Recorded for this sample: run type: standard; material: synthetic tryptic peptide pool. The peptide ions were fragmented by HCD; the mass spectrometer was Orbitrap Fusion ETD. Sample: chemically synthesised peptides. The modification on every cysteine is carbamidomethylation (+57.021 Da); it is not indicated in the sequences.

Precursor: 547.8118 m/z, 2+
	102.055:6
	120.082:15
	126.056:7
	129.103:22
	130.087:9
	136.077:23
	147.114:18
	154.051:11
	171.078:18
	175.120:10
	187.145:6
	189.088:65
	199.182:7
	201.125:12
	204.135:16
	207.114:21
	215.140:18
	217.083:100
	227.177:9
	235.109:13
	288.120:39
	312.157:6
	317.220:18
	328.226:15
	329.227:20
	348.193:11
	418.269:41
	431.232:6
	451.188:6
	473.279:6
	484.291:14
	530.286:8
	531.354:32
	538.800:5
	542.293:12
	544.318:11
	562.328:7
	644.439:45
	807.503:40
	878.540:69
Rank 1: SEAYLITLGK
Confidence in the match: toss-up
Other possibilities: SEAYLLTLGK, toss-up
I/L variants: identical fragment masses.
Interpreted peaks (top candidate): E immonium = 102.06, y1-H2O = 129.10, y1-NH3 = 130.09, Y immonium = 136.08, y1 = 147.11, internal IT-CO = 187.15, a2 = 189.09, internal LI-CO = 199.18, y2 = 204.14, internal AY-CO = 207.11, internal IT = 215.14, b2 = 217.08, internal LI = 227.18, internal AY = 235.11, b3 = 288.12, y3 = 317.22, internal LIT = 328.23, internal AYL = 348.19, y4 = 418.27, b4 = 451.19, y5 = 531.35, y6 = 644.44, y7 = 807.50, y8 = 878.54